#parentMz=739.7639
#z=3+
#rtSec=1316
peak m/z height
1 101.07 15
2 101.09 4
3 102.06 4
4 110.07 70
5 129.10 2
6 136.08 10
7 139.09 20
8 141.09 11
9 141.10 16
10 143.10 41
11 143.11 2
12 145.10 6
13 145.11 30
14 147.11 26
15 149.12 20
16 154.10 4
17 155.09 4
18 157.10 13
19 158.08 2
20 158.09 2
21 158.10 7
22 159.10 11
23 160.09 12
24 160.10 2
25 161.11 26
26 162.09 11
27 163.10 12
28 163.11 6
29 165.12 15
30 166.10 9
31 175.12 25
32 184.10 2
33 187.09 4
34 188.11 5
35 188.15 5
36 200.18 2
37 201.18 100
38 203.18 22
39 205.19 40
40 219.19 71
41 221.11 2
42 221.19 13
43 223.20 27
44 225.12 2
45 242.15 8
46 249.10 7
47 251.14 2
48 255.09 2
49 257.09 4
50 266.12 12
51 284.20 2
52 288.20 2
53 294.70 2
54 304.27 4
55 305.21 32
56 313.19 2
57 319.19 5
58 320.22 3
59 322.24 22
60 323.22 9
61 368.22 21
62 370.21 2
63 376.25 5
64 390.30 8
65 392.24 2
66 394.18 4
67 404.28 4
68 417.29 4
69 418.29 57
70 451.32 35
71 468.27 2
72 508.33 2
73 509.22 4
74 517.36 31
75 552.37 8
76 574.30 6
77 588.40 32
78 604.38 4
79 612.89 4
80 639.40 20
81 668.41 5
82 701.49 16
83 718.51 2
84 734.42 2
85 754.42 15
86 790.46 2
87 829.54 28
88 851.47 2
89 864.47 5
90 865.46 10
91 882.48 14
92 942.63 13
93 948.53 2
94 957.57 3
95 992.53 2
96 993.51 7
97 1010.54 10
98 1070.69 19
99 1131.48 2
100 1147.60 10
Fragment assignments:
  101.07 Q immonium
  110.07 H immonium
  284.20 int(VAL)
  305.21 intact tag
  313.19 int(ALQ)
  390.30 a1
  394.18 int(QHQ)
  418.29 b1
  451.32 y1
  517.36 b2
  552.37 y2
  574.30 y7^2
  588.40 b3
  604.38 b8^2
  639.40 y3
  668.41 b9^2
  701.49 b4
  754.42 y4
  829.54 b5
  864.47 y5-H2O
  865.46 y5-NH3
  882.48 y5
  942.63 b6
  992.53 y6-H2O
  993.51 y6-NH3
  1010.54 y6
  1070.69 b7
  1147.60 y7
Match: (itraq8)-LVALQLQHQQDSTK(itraq8)
Est. probability: 99%
Elemental formula: C83[13C]14H165N27[15N]2O29
Matched intensity: 38%
Bonds covered: 13 of 13
Measured neutral mass: 2216.270 Da
Order not shown by the fragments: none

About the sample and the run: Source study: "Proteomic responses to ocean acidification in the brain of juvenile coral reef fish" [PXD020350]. Source organism: Acanthochromis polyacanthus. The sample: material: whole brain; time: juvenile, 5 weeks old; extract: protein, tryptic peptides, SCX fractionated; mixed channels: control and elevated CO2 (short-term, long-term, inter-generational) for sensitive and tolerant parental phenotypes. Proteins were digested with trypsin. Note that the instrument was Q Exactive HF.